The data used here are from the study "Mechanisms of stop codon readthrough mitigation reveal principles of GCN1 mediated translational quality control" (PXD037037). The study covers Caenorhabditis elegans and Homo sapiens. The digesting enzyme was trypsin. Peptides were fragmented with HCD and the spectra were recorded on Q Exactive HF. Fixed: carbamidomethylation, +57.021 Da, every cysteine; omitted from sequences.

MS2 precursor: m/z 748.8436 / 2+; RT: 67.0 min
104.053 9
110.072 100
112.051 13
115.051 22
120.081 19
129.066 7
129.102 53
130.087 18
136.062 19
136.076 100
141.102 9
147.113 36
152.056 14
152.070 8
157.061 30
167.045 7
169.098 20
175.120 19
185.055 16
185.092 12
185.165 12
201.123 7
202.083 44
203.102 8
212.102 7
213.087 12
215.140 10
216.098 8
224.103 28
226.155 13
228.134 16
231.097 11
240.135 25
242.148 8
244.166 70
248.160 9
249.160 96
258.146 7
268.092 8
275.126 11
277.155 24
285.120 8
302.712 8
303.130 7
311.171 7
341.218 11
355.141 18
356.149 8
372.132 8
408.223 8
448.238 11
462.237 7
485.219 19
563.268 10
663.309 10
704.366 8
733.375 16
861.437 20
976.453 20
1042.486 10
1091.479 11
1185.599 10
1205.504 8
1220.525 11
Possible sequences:
  YLEDN(deam)GAGLDAETK [0.99]
Modifications: deamidation on N5
Monoisotopic mass: 1495.6678 Da
Cleavages seen: 9 of 13
Source protein: Putative peroxisomal biogenesis factor 19 (prx-19, P34453)
Position in protein: 171-184
Neutral mass: 1495.673 Da
Residues whose order the peaks leave open: Y1-L2, G6-A7, G8-L9, A11-E12
Peaks accounted for:
m/z 129.102: y1-H2O
m/z 130.087: y1-NH3
m/z 136.076: immonium Y
m/z 147.113: y1
m/z 242.148: internal-AGL
m/z 248.160: y2
m/z 249.160: a2
m/z 277.155: b2
m/z 448.238: y4
m/z 563.268: y5
m/z 733.375: y7
m/z 861.437: y9
m/z 976.453: y10
m/z 1091.479: y11
m/z 1220.525: y12